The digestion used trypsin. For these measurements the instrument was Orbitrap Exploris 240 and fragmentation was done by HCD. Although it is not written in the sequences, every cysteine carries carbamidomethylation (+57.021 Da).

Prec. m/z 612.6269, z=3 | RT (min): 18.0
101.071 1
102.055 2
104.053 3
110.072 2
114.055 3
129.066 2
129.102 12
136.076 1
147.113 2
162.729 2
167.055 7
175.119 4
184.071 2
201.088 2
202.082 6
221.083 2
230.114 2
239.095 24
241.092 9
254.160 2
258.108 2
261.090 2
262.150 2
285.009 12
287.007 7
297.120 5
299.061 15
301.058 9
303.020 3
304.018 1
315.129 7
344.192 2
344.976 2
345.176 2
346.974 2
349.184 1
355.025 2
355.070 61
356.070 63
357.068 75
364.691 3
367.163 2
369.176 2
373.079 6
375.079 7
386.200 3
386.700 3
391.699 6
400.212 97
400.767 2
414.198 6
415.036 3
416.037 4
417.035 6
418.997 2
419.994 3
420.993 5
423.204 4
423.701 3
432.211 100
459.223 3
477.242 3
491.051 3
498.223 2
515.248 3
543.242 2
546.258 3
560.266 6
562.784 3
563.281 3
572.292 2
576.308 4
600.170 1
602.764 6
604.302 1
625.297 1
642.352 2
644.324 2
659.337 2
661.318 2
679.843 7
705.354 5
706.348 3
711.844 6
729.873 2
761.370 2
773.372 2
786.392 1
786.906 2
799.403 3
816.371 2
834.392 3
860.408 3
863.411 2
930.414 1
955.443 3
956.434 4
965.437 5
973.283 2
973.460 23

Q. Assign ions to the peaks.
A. 175.119 is y1; 262.150 is y2; 863.411 is y7; 432.211 is y7 2+; 604.302 is y10 2+; 661.318 is y11 2+; 711.844 is y12 2+; 761.370 is y13 2+; 114.055 is b1; 201.088 is b2; 315.129 is b3; 414.198 is b4; 515.248 is b5; 973.460 is b9; 400.212 is y7-CH4SO 2+; 423.204 is y7-H2O 2+; 423.701 is y7-NH3 2+; 679.843 is y12-CH4SO 2+; 297.120 is b3-H2O; 498.223 is b5-NH3; 955.443 is b9-H2O; 956.434 is b9-NH3; 386.200 is a4; 344.192 is int TNK; 345.176 is int KTD; 459.223 is int NKTD; 104.053 is imm M

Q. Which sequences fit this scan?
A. [Acetyl]-ASNVTNKTDPRSM[Oxidation]NSR
P(correct): 99%

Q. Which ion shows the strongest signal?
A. What appears at m/z 432.211 is y7 2+, namely the last 7 residues (PRSMNSR), charge 2+.

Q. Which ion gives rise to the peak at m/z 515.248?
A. The ion observed at m/z 515.248 is b5. It represents the first 5 residues (ASNVT), charge 1+.

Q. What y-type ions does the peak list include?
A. y1, y2, y7, y10, y11, y12 and y13.